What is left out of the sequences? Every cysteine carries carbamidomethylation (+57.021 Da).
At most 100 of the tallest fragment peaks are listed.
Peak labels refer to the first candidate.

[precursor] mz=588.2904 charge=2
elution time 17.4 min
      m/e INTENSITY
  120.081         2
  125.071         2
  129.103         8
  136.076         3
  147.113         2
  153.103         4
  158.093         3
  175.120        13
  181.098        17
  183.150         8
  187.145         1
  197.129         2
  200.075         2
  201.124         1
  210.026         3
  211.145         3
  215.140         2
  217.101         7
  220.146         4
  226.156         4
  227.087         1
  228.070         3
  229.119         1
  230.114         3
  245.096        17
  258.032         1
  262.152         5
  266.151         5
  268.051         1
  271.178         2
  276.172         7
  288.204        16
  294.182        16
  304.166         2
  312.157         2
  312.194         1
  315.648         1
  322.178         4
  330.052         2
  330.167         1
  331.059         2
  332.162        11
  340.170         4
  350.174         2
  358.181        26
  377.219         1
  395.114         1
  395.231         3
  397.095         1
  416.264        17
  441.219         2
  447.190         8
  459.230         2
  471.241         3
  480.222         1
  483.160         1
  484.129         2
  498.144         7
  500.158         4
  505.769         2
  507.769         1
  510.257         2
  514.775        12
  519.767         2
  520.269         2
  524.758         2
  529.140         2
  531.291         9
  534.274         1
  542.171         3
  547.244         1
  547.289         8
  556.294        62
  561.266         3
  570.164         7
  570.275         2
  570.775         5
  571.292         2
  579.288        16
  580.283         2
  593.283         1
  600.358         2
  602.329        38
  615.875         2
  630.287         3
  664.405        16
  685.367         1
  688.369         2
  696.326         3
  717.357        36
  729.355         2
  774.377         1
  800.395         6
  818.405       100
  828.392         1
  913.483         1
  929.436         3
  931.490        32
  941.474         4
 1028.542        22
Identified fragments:
mz,ion
175.12,y1
288.20,y2
416.26,y3
531.29,y4
602.33,y5
717.36,y6
818.41,y7
931.49,y8
1028.54,y9
514.78,y9++
245.10,b2
358.18,b3
459.23,b4
158.09,y1-NH3
271.18,y2-NH3
350.17,y6-H2O++
800.40,y7-H2O
913.48,y8-H2O
505.77,y9-H2O++
181.10,b2-CH4SO
227.09,b2-H2O
294.18,b3-CH4SO
340.17,b3-H2O
395.23,b4-CH4SO
441.22,b4-H2O
510.26,b5-CH4SO
696.33,b7-CH4SO
217.10,a2
556.29,parent-CH4SO++
579.29,parent-H2O++
183.15,int. PI-CO
187.15,int. IT-CO
197.13,int. IT-H2O
211.15,int. PI
215.14,int. IT
312.16,int. ITD-H2O
312.19,int. PIT
330.17,int. ITD
Candidate: M[Oxidation]PITDADQIR
Probability: 99%
Modified residues: oxidation on M1
Calculated monoisotopic mass: 1174.5652 Da
Mass error: +0.9 ppm
Matched intensity: 72%
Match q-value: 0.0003
Protein: DDB1- and CUL4-associated factor 1 (DCAF1, Q9Y4B6)
Location: 746-755
Organism: Homo sapiens
Observed mass: 1174.566 Da
Residues the ladder does not order: none

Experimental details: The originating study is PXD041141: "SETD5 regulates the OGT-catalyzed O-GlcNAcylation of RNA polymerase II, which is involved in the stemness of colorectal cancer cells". The sample is from Homo sapiens. The study asks how SETD5 drives stemness of colorectal cancer cells and whether it mediates OGT-catalyzed O-GlcNAcylation of RNA polymerase II. For mass spectrometry, Flag-tagged SETD5 was expressed in HEK293T cells together with OGT under OGA inhibitor (Thiamet-G) treatment, immunoprecipitated, and gel-digested to map its O-GlcNAcylation sites. Recorded for this sample: strain: HEK293T; material: cells, anti-FLAG immunoprecipitate (SETD5 gel band); genotype: Flag-SETD5 and OGT overexpression; treatment: Thiamet-G (OGA inhibitor); extract: anti-FLAG immunoprecipitation, in-gel tryptic digest. Enzyme: trypsin. Mass spectrometer Orbitrap Fusion Lumos, fragmentation HCD.